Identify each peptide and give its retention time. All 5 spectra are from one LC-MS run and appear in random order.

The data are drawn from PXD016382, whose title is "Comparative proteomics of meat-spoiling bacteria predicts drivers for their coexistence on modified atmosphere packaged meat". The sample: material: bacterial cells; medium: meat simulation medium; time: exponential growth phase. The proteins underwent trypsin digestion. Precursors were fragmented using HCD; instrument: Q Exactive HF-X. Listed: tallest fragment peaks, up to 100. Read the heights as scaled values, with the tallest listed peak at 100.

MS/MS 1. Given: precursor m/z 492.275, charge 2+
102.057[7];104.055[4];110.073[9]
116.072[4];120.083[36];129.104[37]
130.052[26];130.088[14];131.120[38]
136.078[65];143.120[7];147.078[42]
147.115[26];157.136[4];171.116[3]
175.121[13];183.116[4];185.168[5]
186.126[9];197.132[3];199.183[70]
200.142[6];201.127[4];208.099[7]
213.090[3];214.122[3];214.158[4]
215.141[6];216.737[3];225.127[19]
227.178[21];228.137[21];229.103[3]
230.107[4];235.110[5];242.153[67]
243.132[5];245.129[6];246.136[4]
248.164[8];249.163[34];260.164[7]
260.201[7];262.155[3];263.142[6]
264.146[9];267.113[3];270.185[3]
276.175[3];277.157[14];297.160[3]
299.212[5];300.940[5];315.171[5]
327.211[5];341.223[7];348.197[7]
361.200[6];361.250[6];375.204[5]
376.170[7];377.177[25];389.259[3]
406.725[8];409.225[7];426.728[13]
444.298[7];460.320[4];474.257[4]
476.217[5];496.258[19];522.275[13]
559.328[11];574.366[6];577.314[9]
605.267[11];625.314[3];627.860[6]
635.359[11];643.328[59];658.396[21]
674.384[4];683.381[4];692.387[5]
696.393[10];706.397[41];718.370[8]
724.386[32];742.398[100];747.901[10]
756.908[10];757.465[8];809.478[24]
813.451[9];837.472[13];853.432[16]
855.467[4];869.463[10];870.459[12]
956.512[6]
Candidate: LQVFSFSR [99%]
Peak labels: 742.398 -> y6, 242.153 -> b2, 643.328 -> y5, 120.083 -> F immonium, 724.386 -> y6-H2O, 225.127 -> b2-NH3, 496.258 -> y4, 853.432 -> y7-NH3, 426.728 -> y7-H2O 2+, 175.121 -> y1, 870.459 -> y7, 409.225 -> y3, 341.223 -> b3, 245.129 -> y2-NH3, 214.158 -> a2, 262.155 -> y2, 625.314 -> y5-H2O
RT (min): 51.1

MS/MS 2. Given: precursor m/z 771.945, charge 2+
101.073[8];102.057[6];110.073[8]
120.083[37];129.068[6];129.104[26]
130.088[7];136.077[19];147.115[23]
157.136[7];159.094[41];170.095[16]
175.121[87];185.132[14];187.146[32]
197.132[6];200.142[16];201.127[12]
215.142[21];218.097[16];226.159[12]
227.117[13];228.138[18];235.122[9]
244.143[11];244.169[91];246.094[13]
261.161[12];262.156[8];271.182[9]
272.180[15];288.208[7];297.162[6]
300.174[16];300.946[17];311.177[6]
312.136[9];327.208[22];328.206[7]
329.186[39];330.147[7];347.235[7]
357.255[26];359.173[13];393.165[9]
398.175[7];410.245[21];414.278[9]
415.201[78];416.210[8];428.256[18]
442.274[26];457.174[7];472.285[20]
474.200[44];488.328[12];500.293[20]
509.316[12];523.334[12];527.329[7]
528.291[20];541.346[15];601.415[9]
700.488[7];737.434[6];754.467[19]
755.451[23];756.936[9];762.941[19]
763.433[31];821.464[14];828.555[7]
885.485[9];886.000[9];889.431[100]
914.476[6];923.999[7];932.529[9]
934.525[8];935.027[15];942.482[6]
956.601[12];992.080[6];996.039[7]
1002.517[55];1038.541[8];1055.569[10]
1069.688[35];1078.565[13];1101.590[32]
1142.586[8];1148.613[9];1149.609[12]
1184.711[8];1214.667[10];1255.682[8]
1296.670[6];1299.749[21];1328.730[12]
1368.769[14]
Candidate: SRDDLQQVISLLR [99%]
Peak labels: 175.121 -> y1, 474.200 -> b4, 1069.688 -> y9, 763.433 -> precursor-NH3 2+, 1299.749 -> y11, 528.291 -> b9 2+, 762.941 -> precursor-H2O 2+, 428.256 -> internal-QVIS, 1368.769 -> b12, 359.173 -> b3, 227.117 -> b2-NH3, 488.328 -> y4, 956.601 -> y8, 244.143 -> b2, 1055.569 -> b9, 601.415 -> y5, 271.182 -> y2-NH3, 1255.682 -> b11, 1184.711 -> y10, 101.073 -> Q immonium, 1038.541 -> b9-NH3, 1142.586 -> b10, 700.488 -> y6, 828.555 -> y7, 457.174 -> b4-NH3, 288.208 -> y2, 914.476 -> a8, 942.482 -> b8
RT (min): 58.0

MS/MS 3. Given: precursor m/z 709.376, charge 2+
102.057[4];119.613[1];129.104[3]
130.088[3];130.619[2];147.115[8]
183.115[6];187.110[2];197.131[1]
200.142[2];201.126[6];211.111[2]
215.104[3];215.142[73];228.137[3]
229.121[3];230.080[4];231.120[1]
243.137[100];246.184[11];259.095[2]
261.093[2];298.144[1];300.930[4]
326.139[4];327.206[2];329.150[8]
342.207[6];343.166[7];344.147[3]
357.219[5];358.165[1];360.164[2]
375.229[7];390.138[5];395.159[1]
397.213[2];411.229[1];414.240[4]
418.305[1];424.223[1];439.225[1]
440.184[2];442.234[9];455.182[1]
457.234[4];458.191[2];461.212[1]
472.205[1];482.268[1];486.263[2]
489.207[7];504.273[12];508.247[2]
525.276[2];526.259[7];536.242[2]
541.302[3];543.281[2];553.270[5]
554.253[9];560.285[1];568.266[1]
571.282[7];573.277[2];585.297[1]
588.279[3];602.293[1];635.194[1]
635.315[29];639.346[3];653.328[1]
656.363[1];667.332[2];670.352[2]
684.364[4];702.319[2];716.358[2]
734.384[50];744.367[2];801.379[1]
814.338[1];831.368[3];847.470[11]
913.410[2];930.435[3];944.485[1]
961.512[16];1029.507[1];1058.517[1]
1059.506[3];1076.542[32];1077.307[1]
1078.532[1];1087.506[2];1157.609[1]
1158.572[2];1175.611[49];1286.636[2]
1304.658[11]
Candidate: IEVDNIVMEEVK [99%]
Peak labels: 243.137 -> b2, 215.142 -> a2, 734.384 -> y6, 1175.611 -> y10, 1076.542 -> y9, 635.315 -> y5, 961.512 -> y8, 504.273 -> y4, 847.470 -> y7, 1304.658 -> y11, 246.184 -> y2, 554.253 -> b5-NH3, 442.234 -> internal-VDNI, 329.150 -> internal-VDN, 147.115 -> y1, 343.166 -> internal-DNI, 489.207 -> internal-VMEE, 375.229 -> y3, 571.282 -> b5, 201.126 -> internal-EV-CO, 342.207 -> b3, 390.138 -> internal-MEE, 357.219 -> y3-H2O, 553.270 -> b5-H2O, 102.057 -> E immonium, 457.234 -> b4, 326.139 -> internal-EVD-H2O, 684.364 -> b6, 230.080 -> internal-DN, 130.088 -> y1-NH3, 129.104 -> y1-H2O, 344.147 -> internal-EVD, 228.137 -> internal-NI, 215.104 -> internal-VD, 229.121 -> internal-EV, 1286.636 -> y11-H2O, 200.142 -> internal-NI-CO, 667.332 -> b6-NH3, 486.263 -> y4-H2O, 458.191 -> internal-EVDN, 211.111 -> internal-EV-H2O, 327.206 -> internal-NIV, 543.281 -> a5, 360.164 -> internal-VME, 259.095 -> internal-EE, 261.093 -> internal-ME, 187.110 -> internal-VD-CO, 439.225 -> b4-H2O, 358.165 -> internal-EEV, 231.120 -> internal-VM, 1157.609 -> y10-H2O, 944.485 -> y8-NH3
RT (min): 53.3

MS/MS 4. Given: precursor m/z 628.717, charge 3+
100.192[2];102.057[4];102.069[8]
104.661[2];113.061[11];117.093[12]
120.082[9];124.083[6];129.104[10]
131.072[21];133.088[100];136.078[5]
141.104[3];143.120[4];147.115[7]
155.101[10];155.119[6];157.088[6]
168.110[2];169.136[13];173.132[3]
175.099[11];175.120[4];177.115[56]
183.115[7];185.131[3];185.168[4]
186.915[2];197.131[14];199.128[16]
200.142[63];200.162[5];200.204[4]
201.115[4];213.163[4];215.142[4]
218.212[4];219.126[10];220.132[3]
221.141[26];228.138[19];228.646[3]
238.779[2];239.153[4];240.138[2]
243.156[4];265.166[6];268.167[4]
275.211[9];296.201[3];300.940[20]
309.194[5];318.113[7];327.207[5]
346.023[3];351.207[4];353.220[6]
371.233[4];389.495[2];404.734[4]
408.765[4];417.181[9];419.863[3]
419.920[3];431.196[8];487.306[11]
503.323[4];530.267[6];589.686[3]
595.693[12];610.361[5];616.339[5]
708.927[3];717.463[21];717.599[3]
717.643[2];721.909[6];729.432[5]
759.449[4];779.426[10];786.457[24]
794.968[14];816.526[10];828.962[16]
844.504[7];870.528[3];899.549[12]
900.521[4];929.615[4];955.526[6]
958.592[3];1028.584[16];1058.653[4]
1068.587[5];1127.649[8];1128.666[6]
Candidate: VPVATGSLTELVTILDKK [99%]
Peak labels: 786.457 -> y15-NH3 2+, 717.463 -> y6, 794.968 -> y15 2+, 197.131 -> b2, 169.136 -> a2, 595.693 -> y17 3+, 816.526 -> y7, 129.104 -> y1-H2O, 275.211 -> y2, 844.504 -> y16 2+, 147.115 -> y1, 955.526 -> b10, 1068.587 -> b11, 929.615 -> y8, 243.156 -> y4-H2O 2+, 408.765 -> y7 2+, 102.057 -> E immonium, 503.323 -> y4, 759.449 -> y14 2+, 1058.653 -> y9, 708.927 -> y13 2+, 296.201 -> b3
RT (min): 65.2

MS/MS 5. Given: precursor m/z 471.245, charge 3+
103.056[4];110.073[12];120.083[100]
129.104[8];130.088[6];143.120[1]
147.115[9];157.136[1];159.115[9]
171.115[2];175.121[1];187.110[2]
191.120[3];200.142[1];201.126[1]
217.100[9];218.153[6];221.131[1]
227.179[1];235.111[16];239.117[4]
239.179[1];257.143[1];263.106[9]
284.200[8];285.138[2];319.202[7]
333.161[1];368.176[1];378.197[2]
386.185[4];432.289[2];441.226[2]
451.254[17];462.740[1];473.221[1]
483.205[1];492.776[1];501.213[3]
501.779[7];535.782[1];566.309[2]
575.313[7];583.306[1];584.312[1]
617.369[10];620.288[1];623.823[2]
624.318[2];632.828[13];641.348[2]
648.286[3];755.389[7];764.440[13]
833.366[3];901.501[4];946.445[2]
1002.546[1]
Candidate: FDFTHFGQITAK [99%]
Peak labels: 120.083 -> F immonium, 451.254 -> y8 2+, 235.111 -> a2, 764.440 -> y7, 632.828 -> y11 2+, 110.073 -> H immonium, 617.369 -> y6, 263.106 -> b2, 147.115 -> y1, 129.104 -> y1-H2O, 319.202 -> y3, 501.779 -> y9 2+, 575.313 -> y10 2+, 218.153 -> y2, 130.088 -> y1-NH3, 901.501 -> y8, 386.185 -> internal-FTH, 239.117 -> internal-TH, 501.213 -> internal-DFTH, 648.286 -> b5, 624.318 -> y11-NH3 2+, 566.309 -> y10-H2O 2+, 432.289 -> y4, 623.823 -> y11-H2O 2+, 285.138 -> internal-HF, 620.288 -> a5, 1002.546 -> y9, 200.142 -> y2-H2O, 368.176 -> internal-FTH-H2O, 492.776 -> y9-H2O 2+, 201.126 -> y2-NH3, 333.161 -> internal-FGQ, 257.143 -> internal-HF-CO
RT (min): 52.1